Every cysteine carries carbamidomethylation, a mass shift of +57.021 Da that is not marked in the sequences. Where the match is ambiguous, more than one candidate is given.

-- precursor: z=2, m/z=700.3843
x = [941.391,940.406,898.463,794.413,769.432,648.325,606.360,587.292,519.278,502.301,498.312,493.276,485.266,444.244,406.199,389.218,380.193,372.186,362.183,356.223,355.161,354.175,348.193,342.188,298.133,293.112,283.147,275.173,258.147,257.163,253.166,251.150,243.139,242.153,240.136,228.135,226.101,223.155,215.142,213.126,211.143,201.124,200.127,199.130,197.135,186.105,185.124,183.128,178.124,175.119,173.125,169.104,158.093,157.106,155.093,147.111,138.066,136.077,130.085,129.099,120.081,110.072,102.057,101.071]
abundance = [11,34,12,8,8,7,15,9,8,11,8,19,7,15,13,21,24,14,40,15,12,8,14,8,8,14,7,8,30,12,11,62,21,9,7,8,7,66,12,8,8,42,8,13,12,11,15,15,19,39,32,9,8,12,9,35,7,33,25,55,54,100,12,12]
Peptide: HLEIIYEINQK
ID confidence: 0.99
Alternatives: none close
Elemental formula: C64H102N16O19
Precursor mass error: +2.4 ppm
Backbone bonds with an ion: 9 of 10
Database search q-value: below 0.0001
Protein: Glycogen phosphorylase, liver form (Pygl, Q9ET01)
Order not shown by the fragments: H1-L2
Fragment assignments: 110.072: H immonium, 223.155: a2, 251.150: b2, 362.183: b3-18, 147.111: y1, 136.077: Y immonium, 258.147: y2-17, 130.085: y1-17, 380.193: b3, 389.218: y3, 493.276: b4, 606.360: b5, 372.186: y3-17, 293.112: int YE, 406.199: int IYE, 101.071: Q immonium, 257.163: y2-18, 898.463: b7, 502.301: y4, 519.278: int EIIY, 228.135: int IN, 769.432: b6, 275.173: y2, 794.413: y6, 485.266: y4-17

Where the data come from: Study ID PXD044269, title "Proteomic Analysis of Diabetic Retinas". Sample species: Mus musculus. Experimental condition: strain: C57BL/6J; material: retina; extract: global proteome (no glycan enrichment). Cleavage enzyme: trypsin. Data were collected on LTQ Orbitrap Velos.